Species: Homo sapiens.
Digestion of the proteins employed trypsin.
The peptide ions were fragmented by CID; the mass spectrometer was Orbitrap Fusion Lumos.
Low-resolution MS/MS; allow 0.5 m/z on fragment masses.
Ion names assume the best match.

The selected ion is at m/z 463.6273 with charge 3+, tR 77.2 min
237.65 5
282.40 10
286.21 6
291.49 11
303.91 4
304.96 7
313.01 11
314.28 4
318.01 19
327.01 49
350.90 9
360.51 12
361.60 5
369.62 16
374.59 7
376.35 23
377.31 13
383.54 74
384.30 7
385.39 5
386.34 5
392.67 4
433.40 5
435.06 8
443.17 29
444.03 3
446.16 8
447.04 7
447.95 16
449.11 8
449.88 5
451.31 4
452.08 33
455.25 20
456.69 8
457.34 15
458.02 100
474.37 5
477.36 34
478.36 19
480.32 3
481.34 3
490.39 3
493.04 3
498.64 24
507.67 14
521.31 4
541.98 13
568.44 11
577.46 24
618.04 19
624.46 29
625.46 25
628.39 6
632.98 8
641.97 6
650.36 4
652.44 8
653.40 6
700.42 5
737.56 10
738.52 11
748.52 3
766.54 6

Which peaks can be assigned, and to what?
376.35 y1 +K(tmt); 477.36 y2 +T; 624.46 y3 +F; 313.01 y3²⁺; 737.56 y4 +L; 369.62 y4²⁺; 455.25 y6²⁺ +TA; 480.32 b2 +(tmt)-LH; 291.49 b3²⁺ +T; 652.44 b4 +A; 327.01 b4²⁺; 383.54 b5²⁺ +L; 456.69 b6²⁺ +F; 507.67 b7²⁺ +T; 447.95 b6-H2O²⁺; 458.02 precursor-H2O³⁺

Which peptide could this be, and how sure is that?
(tmt)-LHTALFTK(tmt)
Conf.: 0.98

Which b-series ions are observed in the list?
b2, b3, b4, b5, b6 and b7.